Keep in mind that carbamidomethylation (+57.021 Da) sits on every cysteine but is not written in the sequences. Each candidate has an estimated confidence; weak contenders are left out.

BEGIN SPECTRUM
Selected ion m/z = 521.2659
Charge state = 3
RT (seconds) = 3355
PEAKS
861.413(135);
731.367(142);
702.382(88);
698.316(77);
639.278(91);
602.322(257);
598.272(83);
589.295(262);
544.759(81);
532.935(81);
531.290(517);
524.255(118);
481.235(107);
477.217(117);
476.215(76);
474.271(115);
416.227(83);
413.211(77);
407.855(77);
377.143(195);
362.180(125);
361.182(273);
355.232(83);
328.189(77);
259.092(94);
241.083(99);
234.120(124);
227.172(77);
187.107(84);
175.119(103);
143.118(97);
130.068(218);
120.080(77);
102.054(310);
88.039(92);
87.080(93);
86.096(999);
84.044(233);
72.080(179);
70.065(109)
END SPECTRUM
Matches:
1. NFDVLIEEAGLADR (99%)
Precursor mass error: -1.6 ppm | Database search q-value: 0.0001 | Protein: Alkyl hydroperoxide reductase C (ahpC, A0ABR6V0Y5) | Position in protein: 107-120 | Order not fixed by the main ion series: N1-D3, A12-D13
Annotation: 175.119 y(1); 361.182 y(3); 474.271 y(4); 531.290 y(5); 602.322 y(6); 731.367 y(7); 377.143 b(3); 476.215 b(4); 589.295 b(5); 702.382 b(6); 234.120 a(2); 241.083 int(EE-18); 259.092 int(EE); 72.080 Imm-V; 84.044 Imm-E-18; 86.096 Imm-L/I; 88.039 Imm-D; 102.054 Imm-E; 120.080 Imm-F

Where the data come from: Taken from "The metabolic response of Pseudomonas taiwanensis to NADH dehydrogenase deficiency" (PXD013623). The biological material was derived from Pseudomonas taiwanensis. Protein digestion was performed with trypsin. Spectra were acquired on 6550 iFunnel Q-TOF LC/MS.